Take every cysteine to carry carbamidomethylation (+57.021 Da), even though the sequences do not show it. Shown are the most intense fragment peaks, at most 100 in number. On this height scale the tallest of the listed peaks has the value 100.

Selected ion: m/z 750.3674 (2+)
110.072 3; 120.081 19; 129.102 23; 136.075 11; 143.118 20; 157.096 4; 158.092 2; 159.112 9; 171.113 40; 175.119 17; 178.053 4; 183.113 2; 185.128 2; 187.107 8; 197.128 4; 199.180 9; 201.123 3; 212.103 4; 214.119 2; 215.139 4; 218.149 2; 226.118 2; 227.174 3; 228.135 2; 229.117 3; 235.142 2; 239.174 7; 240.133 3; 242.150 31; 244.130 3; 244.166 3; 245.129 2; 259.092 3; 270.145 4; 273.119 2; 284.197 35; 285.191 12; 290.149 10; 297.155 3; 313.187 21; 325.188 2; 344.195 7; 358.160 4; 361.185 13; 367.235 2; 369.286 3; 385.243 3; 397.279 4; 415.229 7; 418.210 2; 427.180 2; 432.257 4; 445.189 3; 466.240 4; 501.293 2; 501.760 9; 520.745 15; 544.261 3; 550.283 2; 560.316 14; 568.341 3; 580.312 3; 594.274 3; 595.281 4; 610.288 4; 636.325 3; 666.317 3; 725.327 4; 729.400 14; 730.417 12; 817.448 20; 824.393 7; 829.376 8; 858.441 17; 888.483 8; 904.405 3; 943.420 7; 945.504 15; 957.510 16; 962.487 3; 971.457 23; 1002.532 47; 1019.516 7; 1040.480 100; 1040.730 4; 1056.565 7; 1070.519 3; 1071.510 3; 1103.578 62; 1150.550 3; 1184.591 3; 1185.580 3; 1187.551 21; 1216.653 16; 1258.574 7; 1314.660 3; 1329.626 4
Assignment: AVAAFPNYAEYQR
Confidence: 99%
Formula: C69H98N18O20 | Monoisotopic mass: 1498.7205 Da | Mass error: -0.2 ppm | Bond coverage: 10 of 12 | Protein's organism: Frankia alni | Order not fixed by the main ion series: A1-V2, Y11-Q12
Peak identities:
y1	175.12
y3	466.24
y4	595.28
y5	666.32
y6	829.38
y7	943.42
y8	1040.48
y8(2+)	520.75
y9	1187.55
y9(2+)	594.27
y10	1258.57
y11	1329.63
b2	171.11
b3	242.15
b4	313.19
y1-NH3	158.09
a2	143.12
a4	285.19
AAF internal	290.15
immonium F	120.08
immonium Y	136.08

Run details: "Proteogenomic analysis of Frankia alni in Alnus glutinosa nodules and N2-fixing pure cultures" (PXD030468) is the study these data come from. The sample was prepared from Frankia alni. Recorded for this sample: strain: ACN14a. Cleavage enzyme: trypsin. Tandem mass spectra were obtained on Q Exactive HF.